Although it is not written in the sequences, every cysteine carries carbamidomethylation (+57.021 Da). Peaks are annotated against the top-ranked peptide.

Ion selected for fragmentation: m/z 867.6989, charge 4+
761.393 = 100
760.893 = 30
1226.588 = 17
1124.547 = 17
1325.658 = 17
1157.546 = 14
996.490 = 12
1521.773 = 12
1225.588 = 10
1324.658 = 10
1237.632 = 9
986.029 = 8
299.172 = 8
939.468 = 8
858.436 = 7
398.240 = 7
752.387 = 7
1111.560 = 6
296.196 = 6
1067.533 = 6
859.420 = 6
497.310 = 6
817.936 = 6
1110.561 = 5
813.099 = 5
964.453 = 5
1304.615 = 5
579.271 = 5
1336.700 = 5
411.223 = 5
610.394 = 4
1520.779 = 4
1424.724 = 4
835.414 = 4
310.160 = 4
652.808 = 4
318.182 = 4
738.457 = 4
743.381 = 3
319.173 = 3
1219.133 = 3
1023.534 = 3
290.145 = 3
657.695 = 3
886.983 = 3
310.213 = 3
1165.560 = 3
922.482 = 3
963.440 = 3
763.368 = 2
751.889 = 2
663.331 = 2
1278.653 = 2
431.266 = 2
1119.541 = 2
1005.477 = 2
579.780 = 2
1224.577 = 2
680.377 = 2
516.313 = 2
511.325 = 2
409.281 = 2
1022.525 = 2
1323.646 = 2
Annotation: nothing assigned
What it could be: unidentified

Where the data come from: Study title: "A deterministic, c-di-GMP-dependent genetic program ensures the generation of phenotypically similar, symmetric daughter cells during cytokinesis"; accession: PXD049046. Sample species: Myxococcus xanthus. Sample details: material: cells; treatment: biotin 100 µM and cephalexin 35 µg/ml; time: 4 h; medium: 1% CTT liquid medium; extract: streptavidin enrichment of biotinylated proteins, on-bead tryptic digest. Digestion was done with trypsin. Instrument used: Orbitrap Exploris 480. Fragmentation used: HCD.